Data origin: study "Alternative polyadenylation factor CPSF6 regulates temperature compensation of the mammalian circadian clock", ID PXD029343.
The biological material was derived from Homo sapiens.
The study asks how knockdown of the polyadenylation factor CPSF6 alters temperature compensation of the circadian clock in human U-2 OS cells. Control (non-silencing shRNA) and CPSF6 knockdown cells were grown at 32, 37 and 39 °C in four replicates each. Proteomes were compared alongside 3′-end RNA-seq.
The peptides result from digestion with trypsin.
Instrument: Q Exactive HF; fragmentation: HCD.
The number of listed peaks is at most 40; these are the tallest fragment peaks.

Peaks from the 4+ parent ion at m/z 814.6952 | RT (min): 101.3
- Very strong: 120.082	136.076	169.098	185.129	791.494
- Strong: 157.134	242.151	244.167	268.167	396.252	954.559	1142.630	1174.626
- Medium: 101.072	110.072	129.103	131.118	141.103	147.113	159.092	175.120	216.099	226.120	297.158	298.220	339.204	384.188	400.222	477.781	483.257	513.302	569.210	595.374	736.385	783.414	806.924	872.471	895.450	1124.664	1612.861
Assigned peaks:
ion	m/z
y1	175.12
y5	595.37
y7	791.49
y7^2+	396.25
y8	954.56
y8^2+	477.78
y10	1124.66
y14	1612.86
y14^2+	806.92
y20^2+	1174.63
y20^3+	783.41
y23^3+	872.47
b2	185.13
b3	298.22
b5	513.30
y6-17^2+	339.20
y20-64^2+	1142.63
a2	157.13
internal-AP-28	141.10
internal-AP	169.10
internal-QS	216.10
internal-PQ	226.12
internal-LQ	242.15
internal-PAV	268.17
internal-GAPA	297.16
internal-PQLLHM[Oxidation]	736.39
Imm-Q	101.07
Imm-H	110.07
Imm-F	120.08
Imm-Y	136.08
Candidate peptides:
  ALLQSGAPAVPQLLHM[Oxidation]PDFEGLYPVHLAVR - very likely, 90%
PTMs: oxidation on M16
Elemental formula: C150H235N39O40S
Calculated mass: 3254.7274 Da
Error: +7.4 ppm
Explained intensity: 85%
Bonds covered: 11 of 29
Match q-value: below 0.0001
Source protein: Nuclear factor NF-kappa-B p100 subunit (NFKB2, Q00653)
Organism: Homo sapiens
Residues whose order the peaks leave open: A1-L2, Q4-S5, G6-A7, P8-V10, P11-M16, P17-E20, G21-L22, P24-V25, H26-V29